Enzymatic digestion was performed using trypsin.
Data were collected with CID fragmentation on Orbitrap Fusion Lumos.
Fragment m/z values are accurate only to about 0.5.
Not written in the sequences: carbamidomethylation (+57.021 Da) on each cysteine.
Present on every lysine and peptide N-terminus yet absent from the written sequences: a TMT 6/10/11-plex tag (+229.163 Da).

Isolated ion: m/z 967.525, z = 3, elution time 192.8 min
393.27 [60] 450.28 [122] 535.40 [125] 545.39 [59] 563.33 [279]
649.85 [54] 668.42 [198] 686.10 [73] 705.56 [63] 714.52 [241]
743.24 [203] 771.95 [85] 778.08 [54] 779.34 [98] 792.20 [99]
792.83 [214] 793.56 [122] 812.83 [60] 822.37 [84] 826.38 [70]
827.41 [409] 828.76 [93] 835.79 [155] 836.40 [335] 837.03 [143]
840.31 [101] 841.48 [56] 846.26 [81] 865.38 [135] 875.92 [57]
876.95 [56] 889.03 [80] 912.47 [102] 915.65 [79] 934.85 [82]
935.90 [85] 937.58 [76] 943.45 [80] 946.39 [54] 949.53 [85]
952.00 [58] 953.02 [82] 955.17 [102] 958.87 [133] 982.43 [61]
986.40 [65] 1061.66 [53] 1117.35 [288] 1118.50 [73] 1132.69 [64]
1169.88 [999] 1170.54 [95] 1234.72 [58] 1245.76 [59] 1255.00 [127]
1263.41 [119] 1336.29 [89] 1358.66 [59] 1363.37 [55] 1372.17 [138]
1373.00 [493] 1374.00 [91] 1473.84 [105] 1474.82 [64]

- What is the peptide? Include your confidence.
  YGIPLCQAILDETKGDYEK, probability 0.99

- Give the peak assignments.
  668.42 y3, 840.31 y5, 649.85 y7(2+), 714.52 y8(2+), 771.95 y9(2+), 828.76 y10(2+), 1169.88 y16(2+), 393.27 b1, 450.28 b2, 563.33 b3, 1061.66 b7, 1132.69 b8, 1358.66 b10, 1473.84 b11, 1117.35 b16(2+), 1263.41 b18(2+), 822.37 y5-18, 545.39 b3-18, 535.40 a3, 841.48 y5+i, 1474.82 b11+i